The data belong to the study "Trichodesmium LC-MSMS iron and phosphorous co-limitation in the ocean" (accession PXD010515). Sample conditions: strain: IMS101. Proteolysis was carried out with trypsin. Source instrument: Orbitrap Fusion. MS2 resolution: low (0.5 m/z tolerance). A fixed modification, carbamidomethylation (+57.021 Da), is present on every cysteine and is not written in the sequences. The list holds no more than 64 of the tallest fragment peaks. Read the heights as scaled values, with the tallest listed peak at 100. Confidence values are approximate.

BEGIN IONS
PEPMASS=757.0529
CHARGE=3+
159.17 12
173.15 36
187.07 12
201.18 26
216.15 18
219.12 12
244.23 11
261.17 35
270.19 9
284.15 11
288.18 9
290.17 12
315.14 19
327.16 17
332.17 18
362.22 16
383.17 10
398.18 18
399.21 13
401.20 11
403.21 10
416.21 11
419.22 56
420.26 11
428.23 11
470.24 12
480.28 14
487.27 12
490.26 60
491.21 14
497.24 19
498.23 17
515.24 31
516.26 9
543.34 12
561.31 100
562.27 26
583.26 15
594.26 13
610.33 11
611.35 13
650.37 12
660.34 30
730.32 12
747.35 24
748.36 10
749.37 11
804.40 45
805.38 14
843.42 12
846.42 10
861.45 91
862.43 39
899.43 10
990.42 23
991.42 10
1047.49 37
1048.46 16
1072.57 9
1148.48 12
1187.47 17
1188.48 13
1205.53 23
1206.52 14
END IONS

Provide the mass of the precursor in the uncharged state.
From (m/z − 1.00728) × 3 we get 2268.137 Da.

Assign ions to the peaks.
173.15 a2+ | 187.07 y2-NH3+ | 201.18 b2+ | 261.17 y3+ | 284.15 b3-H2O+ | 362.22 y4+ | 398.18 b4-H2O+ | 401.20 y5-H2O+ | 416.21 b4+ | 419.22 y5+ | 420.26 y5+ M+1 | 490.26 y6+ | 491.21 y6+ M+1 | 497.24 b5-H2O+ | 515.24 b5+ | 516.26 b5+ M+1 | 561.31 y7+ | 562.27 y7+ M+1 | 610.33 b6-H2O+ | 611.35 b6-NH3+ | 660.34 y8+ | 730.32 y9-NH3+ | 747.35 y9+ | 748.36 y9+ M+1 | 804.40 y10+ | 843.42 y11-H2O+ | 846.42 b8+ | 861.45 y11+ | 862.43 y11+ M+1 | 899.43 b9-H2O+ | 990.42 y12+ | 991.42 y12+ M+1 | 1047.49 y13+ | 1048.46 y13+ M+1 | 1148.48 y14+ | 1205.53 y15+ | 1206.52 y15+ M+1

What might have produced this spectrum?
SLTNVLFAAFGTGEGGSVAAGTGGK, probability 0.99

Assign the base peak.
That's y7+ at m/z 561.31, in other words the last 7 residues (AAGTGGK), charge 1+.

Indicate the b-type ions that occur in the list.
b2, b4, b5 and b8.

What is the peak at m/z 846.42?
The peak at m/z 846.42 is assigned to b8+, which represents the first 8 residues (SLTNVLFA), charge 1+.

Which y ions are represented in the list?
y3, y4, y5, y6, y7, y8, y9, y10, y11, y12, y13, y14 and y15.